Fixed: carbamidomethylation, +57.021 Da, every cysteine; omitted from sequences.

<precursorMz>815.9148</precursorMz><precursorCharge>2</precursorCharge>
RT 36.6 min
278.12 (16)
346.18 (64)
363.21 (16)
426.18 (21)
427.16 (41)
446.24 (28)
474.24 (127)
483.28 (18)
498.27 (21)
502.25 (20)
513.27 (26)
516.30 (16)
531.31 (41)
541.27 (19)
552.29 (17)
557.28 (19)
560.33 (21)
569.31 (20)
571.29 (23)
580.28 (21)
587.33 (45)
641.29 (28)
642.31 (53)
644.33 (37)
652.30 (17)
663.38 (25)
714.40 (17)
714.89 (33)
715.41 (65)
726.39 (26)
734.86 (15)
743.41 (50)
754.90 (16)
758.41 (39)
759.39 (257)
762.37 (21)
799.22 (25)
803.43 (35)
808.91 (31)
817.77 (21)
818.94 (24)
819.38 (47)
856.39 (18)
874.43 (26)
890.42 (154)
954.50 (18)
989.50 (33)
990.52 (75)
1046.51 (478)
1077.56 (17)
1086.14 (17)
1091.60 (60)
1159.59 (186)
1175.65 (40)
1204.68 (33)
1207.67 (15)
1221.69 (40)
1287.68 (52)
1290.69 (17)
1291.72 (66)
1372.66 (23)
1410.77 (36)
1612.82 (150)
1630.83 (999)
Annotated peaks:
ion	m/z
y8	990.52
y9 +T	1091.60
y10 +L	1204.68
y11 +S	1291.72
y12²⁺ +H	714.89
y13²⁺ +S	758.41
b4	427.16
b6 +LT	641.29
y12-H2O	1410.77
precursor	1630.83
Call: DSHSLTTN(+0.98)IMEILR (outside chance, 25%)
Precursor neutral mass: 1629.815 Da

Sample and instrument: This sample is of Homo sapiens origin. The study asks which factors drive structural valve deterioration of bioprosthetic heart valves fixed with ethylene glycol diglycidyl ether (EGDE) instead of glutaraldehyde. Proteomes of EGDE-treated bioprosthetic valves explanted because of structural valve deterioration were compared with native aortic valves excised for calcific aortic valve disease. The digesting enzyme was trypsin. The instrument used was maXis.